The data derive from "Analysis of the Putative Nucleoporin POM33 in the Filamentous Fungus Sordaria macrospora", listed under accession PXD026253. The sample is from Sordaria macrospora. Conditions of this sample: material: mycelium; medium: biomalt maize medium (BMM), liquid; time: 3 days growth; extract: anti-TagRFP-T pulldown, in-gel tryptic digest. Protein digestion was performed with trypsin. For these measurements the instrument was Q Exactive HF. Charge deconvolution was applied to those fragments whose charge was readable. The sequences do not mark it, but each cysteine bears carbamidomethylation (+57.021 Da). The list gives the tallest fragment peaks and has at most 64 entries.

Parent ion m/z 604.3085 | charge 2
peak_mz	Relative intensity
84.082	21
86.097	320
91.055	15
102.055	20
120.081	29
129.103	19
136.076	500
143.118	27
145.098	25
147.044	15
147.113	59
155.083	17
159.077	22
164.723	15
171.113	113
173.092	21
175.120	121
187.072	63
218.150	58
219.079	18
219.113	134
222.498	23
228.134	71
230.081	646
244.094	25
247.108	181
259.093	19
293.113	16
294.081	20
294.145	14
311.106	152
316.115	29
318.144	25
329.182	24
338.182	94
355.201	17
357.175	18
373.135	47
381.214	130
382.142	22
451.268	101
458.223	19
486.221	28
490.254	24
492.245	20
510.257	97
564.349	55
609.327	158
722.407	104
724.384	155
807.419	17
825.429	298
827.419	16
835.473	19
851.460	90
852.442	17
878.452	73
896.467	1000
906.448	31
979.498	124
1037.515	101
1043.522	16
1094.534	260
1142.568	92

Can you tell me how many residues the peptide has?
Its length is 11 residues.

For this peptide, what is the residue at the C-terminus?
K (lysine).

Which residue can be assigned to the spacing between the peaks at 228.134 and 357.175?
A difference of 129.041 is observed; it matches glutamate (E), residue mass 129.043.

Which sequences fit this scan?
LGGEEIVEYAK
Confidence: probable

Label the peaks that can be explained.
{"y1": 147.11, "y2": 218.15, "y3": 381.21, "y4": 510.26, "y5": 609.33, "y6": 722.41, "y7": 851.46, "y9": 1037.52, "y10": 1094.53, "b2": 171.11, "b3": 228.13, "b4": 357.18, "b5": 486.22, "b8": 827.42, "y1-H2O": 129.10, "y4-H2O": 492.25, "a2": 143.12, "a4": 329.18, "a5": 458.22, "internal GGE": 244.09, "internal GEE": 316.12, "internal GGEE": 373.14, "immonium K-NH3": 84.08, "immonium L/I": 86.10, "immonium E": 102.06, "immonium Y": 136.08}